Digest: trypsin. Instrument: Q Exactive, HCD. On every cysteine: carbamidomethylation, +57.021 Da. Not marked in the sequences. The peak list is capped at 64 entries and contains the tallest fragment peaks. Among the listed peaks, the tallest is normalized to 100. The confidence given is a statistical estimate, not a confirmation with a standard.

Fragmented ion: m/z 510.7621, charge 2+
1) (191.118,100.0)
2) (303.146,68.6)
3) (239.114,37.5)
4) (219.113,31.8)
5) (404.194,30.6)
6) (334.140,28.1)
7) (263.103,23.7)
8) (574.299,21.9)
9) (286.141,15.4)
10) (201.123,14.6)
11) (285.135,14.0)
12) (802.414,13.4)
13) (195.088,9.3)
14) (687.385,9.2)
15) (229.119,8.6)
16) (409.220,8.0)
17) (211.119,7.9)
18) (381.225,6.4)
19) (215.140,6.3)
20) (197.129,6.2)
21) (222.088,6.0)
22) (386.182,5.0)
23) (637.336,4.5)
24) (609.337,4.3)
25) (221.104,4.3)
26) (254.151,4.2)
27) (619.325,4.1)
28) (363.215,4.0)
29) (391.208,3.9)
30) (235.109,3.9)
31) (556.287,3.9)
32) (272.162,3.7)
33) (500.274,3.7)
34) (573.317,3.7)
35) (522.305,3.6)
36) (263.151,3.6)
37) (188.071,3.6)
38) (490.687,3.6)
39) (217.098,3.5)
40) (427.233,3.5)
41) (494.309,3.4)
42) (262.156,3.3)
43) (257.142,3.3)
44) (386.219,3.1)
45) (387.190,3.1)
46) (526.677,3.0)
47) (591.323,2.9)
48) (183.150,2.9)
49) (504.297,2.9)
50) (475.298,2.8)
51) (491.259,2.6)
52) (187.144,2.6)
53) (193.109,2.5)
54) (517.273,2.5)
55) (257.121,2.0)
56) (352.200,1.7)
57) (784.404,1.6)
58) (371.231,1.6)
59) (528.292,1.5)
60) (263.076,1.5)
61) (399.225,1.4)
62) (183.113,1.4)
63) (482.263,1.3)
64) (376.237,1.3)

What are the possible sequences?
- AFDLGITHF (firm, 99%)

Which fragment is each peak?
y2 +HF (303.146), y3 +T (404.194), y4 +I (517.273), y5 +G (574.299), y6 +L (687.385), y7 +D (802.414), b2 +AF (219.113), b3 +D (334.140), y2-H2O (285.135), y3-H2O (386.182), y5-H2O (556.287), y7-H2O (784.404), a2 (191.118), IT-CO internal (187.144), IT-H2O internal (197.129), DL-CO internal (201.123), TH-CO internal (211.119), IT internal (215.140), TH-H2O internal (221.104), DL internal (229.119), FD-CO internal (235.109), TH internal (239.114), GIT-H2O internal (254.151), FD internal (263.103), GIT internal (272.162), DLG internal (286.141), ITH internal (352.200), DLGI internal (399.225), GITH internal (409.220)

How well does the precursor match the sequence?
The m/z should be 510.7611 in theory, so the error is +2.0 ppm.